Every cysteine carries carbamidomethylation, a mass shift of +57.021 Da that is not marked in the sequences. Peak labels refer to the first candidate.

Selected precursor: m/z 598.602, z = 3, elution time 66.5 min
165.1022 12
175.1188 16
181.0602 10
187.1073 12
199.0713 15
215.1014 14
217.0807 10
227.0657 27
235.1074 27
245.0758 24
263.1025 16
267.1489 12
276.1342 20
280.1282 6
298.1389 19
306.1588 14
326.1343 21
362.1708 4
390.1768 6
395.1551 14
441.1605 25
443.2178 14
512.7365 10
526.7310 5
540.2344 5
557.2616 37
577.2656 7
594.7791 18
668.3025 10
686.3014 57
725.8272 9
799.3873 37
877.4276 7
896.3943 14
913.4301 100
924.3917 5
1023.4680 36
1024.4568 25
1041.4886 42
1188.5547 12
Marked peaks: 175.1188 -> y1 +R, 306.1588 -> y2 +M, 443.2178 -> y3 +H, 557.2616 -> y4 +N, 686.3014 -> y5 +E, 799.3873 -> y6 +L, 913.4301 -> y7 +N, 1041.4886 -> y8 +Q, 1188.5547 -> y9 +F, 594.7791 -> y9^2, 725.8272 -> y11^2 +DF, 245.0758 -> b2 +ED, 540.2344 -> y4-NH3, 896.3943 -> y7-NH3, 1023.4680 -> y8-H2O, 1024.4568 -> y8-NH3, 512.7365 -> y8-NH3^2, 227.0657 -> b2-H2O, 326.1343 -> b3-H2O, 441.1605 -> b4-H2O, 217.0807 -> a2, 187.1073 -> int(DV-CO), 215.1014 -> int(DV), 235.1074 -> int(DF-CO), 263.1025 -> int(DF), 276.1342 -> int(FQ), 362.1708 -> int(VDF), 390.1768 -> int(FQN)
Candidate sequences:
- EDVDFFQNLENHMR	99%
Chemical formula: C77H112N22O26S
Source protein: Pre-mRNA-splicing factor RSE1 (SMACR_08834, A0A8S8Z9V9)
Protein positions: 1128-1141
Organism: Sordaria macrospora
Order not fixed by the main ion series: E1-D2, D4-F5

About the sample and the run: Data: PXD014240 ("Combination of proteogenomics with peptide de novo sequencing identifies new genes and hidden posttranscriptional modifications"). The origin of the sample is Sordaria macrospora. The sample: strain: R19027 (wild type); genotype: wild type; genome: PRJNA391581; material: mycelium; time: 7 days; medium: BMM liquid medium; method: trypsin digestion, pH 8. The proteins underwent trypsin digestion.